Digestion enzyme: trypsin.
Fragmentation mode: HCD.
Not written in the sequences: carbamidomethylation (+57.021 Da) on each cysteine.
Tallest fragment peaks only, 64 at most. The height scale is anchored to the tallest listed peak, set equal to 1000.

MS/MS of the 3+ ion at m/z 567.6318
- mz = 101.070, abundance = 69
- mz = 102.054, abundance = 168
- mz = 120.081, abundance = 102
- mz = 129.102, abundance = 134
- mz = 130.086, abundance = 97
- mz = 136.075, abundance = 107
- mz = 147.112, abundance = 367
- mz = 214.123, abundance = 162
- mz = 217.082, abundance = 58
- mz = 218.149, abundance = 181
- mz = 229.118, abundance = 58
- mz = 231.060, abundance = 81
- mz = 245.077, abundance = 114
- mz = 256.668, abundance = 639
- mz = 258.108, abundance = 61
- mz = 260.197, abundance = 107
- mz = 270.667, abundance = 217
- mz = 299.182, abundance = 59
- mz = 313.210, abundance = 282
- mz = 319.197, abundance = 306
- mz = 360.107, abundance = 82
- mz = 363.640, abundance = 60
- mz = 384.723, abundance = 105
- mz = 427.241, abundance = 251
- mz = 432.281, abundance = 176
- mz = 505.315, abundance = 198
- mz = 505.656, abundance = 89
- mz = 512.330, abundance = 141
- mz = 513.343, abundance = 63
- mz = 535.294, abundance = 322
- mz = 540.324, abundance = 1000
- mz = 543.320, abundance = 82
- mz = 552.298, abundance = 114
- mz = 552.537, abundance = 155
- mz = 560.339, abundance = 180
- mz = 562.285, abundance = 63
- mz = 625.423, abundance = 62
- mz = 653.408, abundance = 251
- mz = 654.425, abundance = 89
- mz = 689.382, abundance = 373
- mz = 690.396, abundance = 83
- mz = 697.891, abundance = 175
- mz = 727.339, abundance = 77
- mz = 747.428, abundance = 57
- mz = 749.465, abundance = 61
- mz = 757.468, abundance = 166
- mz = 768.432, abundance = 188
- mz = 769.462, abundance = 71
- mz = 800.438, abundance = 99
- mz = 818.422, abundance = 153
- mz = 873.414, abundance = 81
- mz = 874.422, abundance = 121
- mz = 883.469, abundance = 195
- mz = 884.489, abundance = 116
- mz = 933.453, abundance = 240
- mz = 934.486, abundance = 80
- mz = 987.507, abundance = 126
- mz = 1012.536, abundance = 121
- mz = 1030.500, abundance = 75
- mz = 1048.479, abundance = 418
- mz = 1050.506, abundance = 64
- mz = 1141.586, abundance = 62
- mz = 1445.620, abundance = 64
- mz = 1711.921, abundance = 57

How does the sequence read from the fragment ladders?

The precursor is at m/z 567.6318, its charge is 3+, and its neutral mass is 1699.874 Da.

y series, read from the C-terminus, beginning at water plus a proton (19.018):
y1 147.112: +128.094 = K
y2 218.149: +71.037 = A
y3 319.197: +101.048 = T
y4 432.281: +113.084 = L/I
y5 560.339: +128.058 = Q
y6 689.382: +129.043 = E
y7 818.422: +129.040 = E
y8 933.453: +115.031 = D
y9 1048.479: +115.026 = D
Mass difference, last y ion to MH+: 652.40 = an unread stretch

b series from the N-terminal end, starting value H+ (1.007):
b ion 299.182: +298.175 = an unread stretch
b ion 427.241: +128.059 = Q
b ion 540.324: +113.083 = L/I
b ion 653.408: +113.084 = L/I
b ion 768.432: +115.024 = D
b ion 883.469: +115.037 = D

The steps fix [298.175 Da]QLLDDEEQLTAK, where a mass stands for residues that they leave open. Any L could be I.

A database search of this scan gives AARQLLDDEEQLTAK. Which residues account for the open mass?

Gap 298.175 -> AAR (298.175)
Total: 1699.874 Da calculated, 1699.874 Da from the precursor.

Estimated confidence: 99%
Annotation:
* 101.070 = immonium Q
* 102.054 = immonium E
* 129.102 = y1-H2O
* 130.086 = y1-NH3
* 147.112 = y1
* 214.123 = b4^2+
* 217.082 = internal DE-CO
* 218.149 = y2
* 229.118 = internal LD
* 231.060 = internal DD
* 245.077 = internal DE
* 258.108 = internal EQ
* 270.667 = b5^2+
* 299.182 = b3
* 319.197 = y3
* 384.723 = b7^2+
* 427.241 = b4
* 432.281 = y4
* 512.330 = a5
* 540.324 = b5
* 560.339 = y5
* 653.408 = b6
* 689.382 = y6
* 768.432 = b7
* 818.422 = y7
* 883.469 = b8
* 933.453 = y8
* 1048.479 = y9